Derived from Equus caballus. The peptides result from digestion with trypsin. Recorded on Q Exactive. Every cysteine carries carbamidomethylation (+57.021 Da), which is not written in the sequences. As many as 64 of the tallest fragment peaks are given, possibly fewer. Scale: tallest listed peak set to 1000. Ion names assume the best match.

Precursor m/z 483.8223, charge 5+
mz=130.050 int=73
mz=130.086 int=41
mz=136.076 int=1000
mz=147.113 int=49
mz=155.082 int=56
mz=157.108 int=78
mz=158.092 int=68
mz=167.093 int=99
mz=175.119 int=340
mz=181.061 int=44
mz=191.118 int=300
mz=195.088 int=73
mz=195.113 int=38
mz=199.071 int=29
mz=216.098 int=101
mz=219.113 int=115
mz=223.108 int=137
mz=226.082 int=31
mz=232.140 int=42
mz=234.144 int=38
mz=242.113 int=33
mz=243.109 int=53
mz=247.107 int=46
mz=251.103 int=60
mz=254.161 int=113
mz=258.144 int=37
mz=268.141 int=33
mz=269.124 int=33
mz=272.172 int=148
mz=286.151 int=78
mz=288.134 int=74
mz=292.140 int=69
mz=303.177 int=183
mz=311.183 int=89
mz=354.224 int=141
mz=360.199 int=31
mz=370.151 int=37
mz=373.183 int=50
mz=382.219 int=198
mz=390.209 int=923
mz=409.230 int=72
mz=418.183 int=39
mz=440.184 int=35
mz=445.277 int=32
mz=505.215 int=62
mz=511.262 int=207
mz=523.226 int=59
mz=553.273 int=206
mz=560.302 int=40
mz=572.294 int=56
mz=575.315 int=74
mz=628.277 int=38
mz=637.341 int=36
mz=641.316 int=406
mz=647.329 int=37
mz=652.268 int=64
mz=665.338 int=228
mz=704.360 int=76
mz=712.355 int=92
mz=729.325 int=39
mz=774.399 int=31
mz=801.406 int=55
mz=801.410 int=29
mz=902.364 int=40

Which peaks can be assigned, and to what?
Y immonium at 136.076, internal-PG at 155.082, y1-18 at 157.108, y1-17 at 158.092, internal-GH-28 at 167.093, y1 at 175.119, internal-GH at 195.088, internal-SQ at 216.098, internal-SY-28 at 223.108, internal-NQ at 243.109, internal-SY at 251.103, b2 at 254.161, y2-17 at 286.151, internal-PGH at 292.140, y2 at 303.177, b3 at 311.183, a4 at 354.224, y3-17 at 373.183, b4 at 382.219, y3 at 390.209, b5 at 511.262, y4 at 553.273, a7 at 637.341, b7-18 at 647.329, b7 at 665.338, b15^2 at 729.325

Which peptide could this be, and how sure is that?
RPGAEPGHEGSTGHSYNQYSQR
Estimated confidence: 99%
Close rivals: none

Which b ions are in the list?
b2, b3, b4, b5, b7 and b15.

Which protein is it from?
Fibronectin (FN1, Q28377), residues 2426 to 2447; number of other genes with the same peptide: 1.

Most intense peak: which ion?
m/z 136.076 corresponds to Y immonium, i.e. the immonium ion of tyrosine.

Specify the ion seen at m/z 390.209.
You are looking at y3 at m/z 390.209, which corresponds to the last 3 residues (SQR), charge 1+.